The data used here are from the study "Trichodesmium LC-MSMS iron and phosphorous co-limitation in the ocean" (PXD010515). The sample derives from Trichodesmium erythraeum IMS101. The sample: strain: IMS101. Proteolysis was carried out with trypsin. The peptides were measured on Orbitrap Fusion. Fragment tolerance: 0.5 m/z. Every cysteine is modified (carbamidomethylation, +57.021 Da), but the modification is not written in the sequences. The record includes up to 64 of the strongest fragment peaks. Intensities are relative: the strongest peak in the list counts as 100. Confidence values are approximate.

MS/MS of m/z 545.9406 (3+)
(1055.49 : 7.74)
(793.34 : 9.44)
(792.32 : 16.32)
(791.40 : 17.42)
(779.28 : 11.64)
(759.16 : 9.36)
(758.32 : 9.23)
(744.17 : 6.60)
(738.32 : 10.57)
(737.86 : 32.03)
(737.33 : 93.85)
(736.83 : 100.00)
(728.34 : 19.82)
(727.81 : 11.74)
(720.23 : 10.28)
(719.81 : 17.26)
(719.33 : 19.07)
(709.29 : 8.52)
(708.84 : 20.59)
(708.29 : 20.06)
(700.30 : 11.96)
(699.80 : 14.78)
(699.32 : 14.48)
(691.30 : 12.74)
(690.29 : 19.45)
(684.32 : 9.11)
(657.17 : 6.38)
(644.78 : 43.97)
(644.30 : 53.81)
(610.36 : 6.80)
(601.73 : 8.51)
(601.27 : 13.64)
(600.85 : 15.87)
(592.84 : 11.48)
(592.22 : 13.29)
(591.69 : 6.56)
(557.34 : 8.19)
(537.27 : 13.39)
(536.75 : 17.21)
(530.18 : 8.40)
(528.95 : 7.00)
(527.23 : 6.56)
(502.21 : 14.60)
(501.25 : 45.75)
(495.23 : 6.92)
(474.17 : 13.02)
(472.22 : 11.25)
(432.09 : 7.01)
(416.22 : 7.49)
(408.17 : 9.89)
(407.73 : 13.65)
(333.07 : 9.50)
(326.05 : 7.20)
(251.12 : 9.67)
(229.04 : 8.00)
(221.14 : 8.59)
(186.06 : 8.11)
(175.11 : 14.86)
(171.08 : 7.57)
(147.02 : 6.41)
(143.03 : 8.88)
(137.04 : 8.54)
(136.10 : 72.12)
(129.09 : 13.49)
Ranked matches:
* YGQSQEELREQLR	99%
Chemical formula: C68H110N22O25
Monoisotopic mass: 1634.8012 Da
Precursor mass error: -0.8 ppm
Matched intensity: 33%
Cleavages seen: 9 of 12
Source protein: Pentapeptide repeat (Tery_0271, Q119S0)
Species: Trichodesmium erythraeum
Neutral mass: 1634.800 Da
Matched peaks: 136.10 is imm Y; 175.11 is y1; 221.14 is b2; 407.73 is y6^2; 416.22 is y3; 472.22 is y7^2; 527.23 is y4-18; 536.75 is y8^2; 600.85 is y9^2; 644.30 is y10^2; 684.32 is y5-17; 708.84 is y11^2; 736.83 is y12^2; 1055.49 is y8-17